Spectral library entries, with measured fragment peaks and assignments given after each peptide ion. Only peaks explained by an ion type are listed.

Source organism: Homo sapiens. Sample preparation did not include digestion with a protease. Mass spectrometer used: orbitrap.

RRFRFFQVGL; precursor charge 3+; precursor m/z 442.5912
120.081	128	F immonium
132.102	142	y1
189.123	81	y2
746.414	61	b5-NH3
882.521	82	a6
893.488	97	b6-NH3
910.515	170	b6
1010.580	999	a7
1021.546	304	b7-NH3
1038.574	731	b7
1177.639	67	b9-NH3
Confidence in the match: very high

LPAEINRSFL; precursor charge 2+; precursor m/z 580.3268
120.081	191	F immonium
132.102	25	y1
141.102	188	int(PA-CO)
169.097	175	int(PA)
183.149	79	a2
211.144	73	b2
298.140	97	int(PAE)
506.301	26	b5-H2O
522.303	26	y4
636.346	179	y5
749.430	299	y6
860.462	45	y7-H2O
861.454	27	y7-NH3
878.473	492	y7
931.499	26	y8-H2O
949.512	999	y8
1046.563	410	y9
Confidence in the match: very high